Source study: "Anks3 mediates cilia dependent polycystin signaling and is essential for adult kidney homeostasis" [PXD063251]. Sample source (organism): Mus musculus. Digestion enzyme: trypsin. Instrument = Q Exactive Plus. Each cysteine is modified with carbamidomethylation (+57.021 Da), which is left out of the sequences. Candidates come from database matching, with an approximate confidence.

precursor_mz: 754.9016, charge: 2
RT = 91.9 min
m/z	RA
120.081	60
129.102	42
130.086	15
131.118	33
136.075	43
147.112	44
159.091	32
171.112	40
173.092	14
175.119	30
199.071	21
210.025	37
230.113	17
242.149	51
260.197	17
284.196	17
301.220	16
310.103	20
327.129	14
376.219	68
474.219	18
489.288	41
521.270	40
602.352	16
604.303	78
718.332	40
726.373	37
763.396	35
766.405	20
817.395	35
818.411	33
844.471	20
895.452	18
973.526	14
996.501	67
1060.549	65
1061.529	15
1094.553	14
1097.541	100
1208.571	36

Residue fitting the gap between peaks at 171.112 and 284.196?
Gap 113.084: leucine or isoleucine (L/I), residue mass 113.084.

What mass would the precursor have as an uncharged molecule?
First m/z − 1.00728, then × 2: 1507.789 Da.

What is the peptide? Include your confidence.
* LGLQTTENYLTQK (0.99)

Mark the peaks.
y_1 147.112
y_3 376.219
y_6 766.405
y_7 895.452
y_8 996.501
y_9 1097.541
b_2 171.112
b_3 284.196
y_1-H2O 129.102
y_1-NH3 130.086
y_10-NH3 1208.571
y_10-H2O^2 604.303
b_7-NH3 726.373
int. QT 230.113
int. LQ 242.149
imm Y 136.075

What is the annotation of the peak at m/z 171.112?
The peak at m/z 171.112 comes from b_2, that is, the first 2 residues (LG), charge 1+.

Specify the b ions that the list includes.
b2 and b3.

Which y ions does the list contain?
y1, y3, y6, y7, y8 and y9.